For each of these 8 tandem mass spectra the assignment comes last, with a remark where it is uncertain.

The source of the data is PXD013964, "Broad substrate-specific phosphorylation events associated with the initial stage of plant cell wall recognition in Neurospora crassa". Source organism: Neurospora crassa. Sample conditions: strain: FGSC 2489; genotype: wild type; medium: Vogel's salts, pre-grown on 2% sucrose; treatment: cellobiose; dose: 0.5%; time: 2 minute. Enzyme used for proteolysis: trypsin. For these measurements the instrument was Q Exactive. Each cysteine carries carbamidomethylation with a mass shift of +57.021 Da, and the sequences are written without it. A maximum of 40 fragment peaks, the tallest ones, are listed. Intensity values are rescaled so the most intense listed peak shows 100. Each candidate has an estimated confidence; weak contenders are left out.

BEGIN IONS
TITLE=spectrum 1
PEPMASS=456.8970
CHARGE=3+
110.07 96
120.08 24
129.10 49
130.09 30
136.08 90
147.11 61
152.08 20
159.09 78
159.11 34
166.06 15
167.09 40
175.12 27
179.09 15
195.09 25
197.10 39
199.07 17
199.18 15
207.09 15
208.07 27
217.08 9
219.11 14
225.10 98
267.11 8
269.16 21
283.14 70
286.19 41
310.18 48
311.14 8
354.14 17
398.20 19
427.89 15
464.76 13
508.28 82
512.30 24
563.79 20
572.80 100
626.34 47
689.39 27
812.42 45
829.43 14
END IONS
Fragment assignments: y2 +PR[Methyl] = 286.19, y7++ = 464.76, y8++ +S = 508.28, y9++ +E = 572.80, y10+++ +H = 427.89, b2 +SH = 225.10, b3 +E = 354.14, y2-NH3 = 269.16, y5-NH3 = 626.34, y6-NH3 = 812.42, y9-H2O++ = 563.79, b2-H2O = 207.09, a2 = 197.10, int. ES-H2O = 199.07, int. ES = 217.08, int. HE = 267.11, imm H = 110.07, imm W = 159.09
Top hit: SHESVWNSRPR[Methyl]
Confidence: 0.45
Not ruled out: SHESVWNSR[Methyl]PR (0.40)
The fragments leave the site open.
Organism: Neurospora crassa

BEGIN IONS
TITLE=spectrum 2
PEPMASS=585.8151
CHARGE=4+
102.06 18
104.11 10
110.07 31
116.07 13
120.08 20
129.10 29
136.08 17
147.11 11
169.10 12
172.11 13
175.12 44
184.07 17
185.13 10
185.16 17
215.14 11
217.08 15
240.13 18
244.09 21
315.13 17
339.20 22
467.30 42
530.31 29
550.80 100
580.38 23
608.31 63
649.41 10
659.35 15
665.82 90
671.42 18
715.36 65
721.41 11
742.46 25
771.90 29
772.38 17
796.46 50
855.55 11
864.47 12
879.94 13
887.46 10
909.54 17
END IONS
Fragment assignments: y1 +R = 175.12, y5 = 530.31, y6 +E = 659.35, y8 +EV = 887.46, y10++ +GR = 550.80, y11++ +D = 608.31, y12++ +D = 665.82, y13++ +V = 715.36, y14++ +L = 771.90, y16++ +SE = 879.94, b5 = 467.30, b6 +I = 580.38, b8 +SE = 796.46, b9 +L = 909.54, b7-H2O = 649.41, int. PA = 169.10, int. SE = 217.08, int. PAA = 240.13, int. EGQ = 315.13, int. PAAV = 339.20, imm E = 102.06
Top hit: KPAAVISELVDDGREVEGQAVR picked at isotope +2
Confidence: 0.99
Mods: none | Share of listed intensity explained: 69% | Organism: Neurospora crassa

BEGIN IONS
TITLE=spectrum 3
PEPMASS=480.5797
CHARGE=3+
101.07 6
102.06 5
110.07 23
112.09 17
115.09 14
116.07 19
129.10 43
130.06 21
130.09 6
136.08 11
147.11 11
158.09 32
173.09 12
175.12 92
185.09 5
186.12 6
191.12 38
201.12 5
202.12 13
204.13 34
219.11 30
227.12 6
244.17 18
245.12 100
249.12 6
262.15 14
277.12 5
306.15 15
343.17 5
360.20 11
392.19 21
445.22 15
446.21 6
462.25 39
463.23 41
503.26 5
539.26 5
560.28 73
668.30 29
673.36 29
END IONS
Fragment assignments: y1 +R = 175.12, y3 +QG = 360.20, y4 +E[Methyl] = 503.26, y5 +G = 560.28, y6 +L = 673.36, b2 +AT = 173.09, b5 +HTQ = 539.26, b6 +E = 668.30, y1-NH3 = 158.09, y3-NH3 = 343.17, imm Q = 101.07, imm E = 102.06, imm H = 110.07, imm R-NH3 = 112.09
Top hit: ATHTQEVLGE[Methyl]QGR
Confidence: 0.90
Mods: methylation on E10 | Share of listed intensity explained: 39% | Organism: Neurospora crassa

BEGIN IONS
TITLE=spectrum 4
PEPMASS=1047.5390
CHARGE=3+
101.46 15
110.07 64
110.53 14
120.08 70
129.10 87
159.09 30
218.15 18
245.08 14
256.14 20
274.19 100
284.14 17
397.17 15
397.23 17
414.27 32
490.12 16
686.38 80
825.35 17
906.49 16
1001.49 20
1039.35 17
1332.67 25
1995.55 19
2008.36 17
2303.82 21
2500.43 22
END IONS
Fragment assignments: y2 +VR = 274.19, y6 = 686.38, y9 +AED = 1001.49, y12 +FAL = 1332.67, b4-H2O = 397.23, int. ED = 245.08, imm H = 110.07, imm F = 120.08
Top hit: KSQAMLNSIDDLLQHLFALAEDPSIDVR picked at isotope +1
Confidence: 0.40
Not ruled out: KSQAMLN[Deamidated]SIDDLLQHLFALAEDPSIDVR (0.10)
Either deamidation, or the instrument picked a heavier isotope.

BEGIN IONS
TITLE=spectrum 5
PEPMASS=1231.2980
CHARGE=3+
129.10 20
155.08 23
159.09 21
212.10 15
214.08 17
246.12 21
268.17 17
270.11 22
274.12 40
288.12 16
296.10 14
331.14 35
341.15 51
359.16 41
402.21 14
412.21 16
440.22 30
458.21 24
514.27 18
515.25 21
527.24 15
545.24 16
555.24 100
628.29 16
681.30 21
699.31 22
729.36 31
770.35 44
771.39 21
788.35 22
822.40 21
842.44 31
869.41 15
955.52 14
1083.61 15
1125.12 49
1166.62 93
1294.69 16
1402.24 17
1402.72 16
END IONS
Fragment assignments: y4 = 514.27, y6 +TN = 729.36, y7 +I = 842.44, y11 = 1166.62, y12 +K = 1294.69, y21++ = 1125.12, y27++ = 1402.24, b2 +SW = 274.12, b3 +G = 331.14, b5 +VD = 545.24, b8 +TAA = 788.35, y1-H2O = 129.10, b7-H2O = 699.31, b8-H2O = 770.35, b9-H2O = 869.41, a2 = 246.12, int. PG = 155.08, int. PGG = 212.10, int. AVP = 268.17, int. DPG = 270.11, int. DTA = 288.12, int. PGGE = 341.15, int. DTAA = 359.16, int. PGGEV = 440.22, int. PGGEVD = 555.24, imm W = 159.09
Top hit: SWGVDTAAVPGGEVDPGLLQFDALKPGVAITNFGYK picked at isotope +2
Confidence: 0.90
Mods: none | Share of listed intensity explained: 77% | Organism: Neurospora crassa

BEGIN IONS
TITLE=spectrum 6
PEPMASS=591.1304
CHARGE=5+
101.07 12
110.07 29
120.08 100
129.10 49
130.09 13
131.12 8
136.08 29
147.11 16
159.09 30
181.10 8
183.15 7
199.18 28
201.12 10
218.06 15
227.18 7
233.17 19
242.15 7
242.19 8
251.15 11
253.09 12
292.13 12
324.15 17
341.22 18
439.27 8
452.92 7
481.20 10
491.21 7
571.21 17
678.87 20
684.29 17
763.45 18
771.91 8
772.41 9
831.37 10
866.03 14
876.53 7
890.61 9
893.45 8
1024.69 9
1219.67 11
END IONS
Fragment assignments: y1 +K = 147.11, y9 = 1024.69, y16++ = 866.03, b2 +IH = 251.15, b4 +CC = 571.21, b5 +L = 684.29, b6 +F = 831.37, y1-H2O = 129.10, y1-NH3 = 130.09, imm Q = 101.07, imm H = 110.07, imm F = 120.08
Top hit: IHCCLFFIQPSGHSLKPIDIVVLKK picked at isotope +2
Confidence: 0.85
Mods: only the fixed ones | Share of listed intensity explained: 45% | Organism: Neurospora crassa

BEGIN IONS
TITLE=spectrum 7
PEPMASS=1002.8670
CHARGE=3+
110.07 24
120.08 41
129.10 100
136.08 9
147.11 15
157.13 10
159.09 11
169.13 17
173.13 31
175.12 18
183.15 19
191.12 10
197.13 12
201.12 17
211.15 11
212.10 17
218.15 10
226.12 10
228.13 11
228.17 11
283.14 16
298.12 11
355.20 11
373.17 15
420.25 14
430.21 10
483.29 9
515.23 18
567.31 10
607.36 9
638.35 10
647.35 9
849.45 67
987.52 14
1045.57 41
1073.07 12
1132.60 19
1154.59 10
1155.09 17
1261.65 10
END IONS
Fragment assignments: y1 +K = 147.11, y2 +A = 218.15, y4 +TT = 420.25, y5 +F = 567.31, y6 +A = 638.35, y8 +PN = 849.45, y10 +PV = 1045.57, y11 +S = 1132.60, y12 +E = 1261.65, b2 +KV = 228.17, y1-H2O = 129.10, y2-NH3 = 201.12, b2-NH3 = 211.15, int. PNA = 283.14, int. PVGT = 355.20, int. PNAF = 430.21, int. PVGTK = 483.29, imm F = 120.08
Top hit: KVPVGTKPLMVFAGTAFESPVPNAFTTAK picked at isotope +1
Confidence: 0.90
Mods: none | Share of listed intensity explained: 57% | Organism: Neurospora crassa

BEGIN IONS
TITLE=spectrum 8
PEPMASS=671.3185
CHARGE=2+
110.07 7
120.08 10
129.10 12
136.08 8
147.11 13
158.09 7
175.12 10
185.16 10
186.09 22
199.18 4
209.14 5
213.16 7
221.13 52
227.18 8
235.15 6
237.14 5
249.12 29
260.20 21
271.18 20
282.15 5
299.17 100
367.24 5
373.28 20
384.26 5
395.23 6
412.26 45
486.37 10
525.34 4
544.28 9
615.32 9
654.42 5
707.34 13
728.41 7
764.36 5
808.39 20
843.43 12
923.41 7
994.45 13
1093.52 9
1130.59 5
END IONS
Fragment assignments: y1 +R = 175.12, y5 = 707.34, y6 +T = 808.39, y7 +D = 923.41, y8 +A = 994.45, y9 +V = 1093.52, b2 +TF = 249.12, y1-NH3 = 158.09, a2 = 221.13, imm F = 120.08, imm Y = 136.08
Top hit: TFVADTPEYE[Methyl]R
Confidence: 0.45
Not ruled out: TFVADTPE[Methyl]YER (0.45)
The fragments leave the site open.
Organism: Neurospora crassa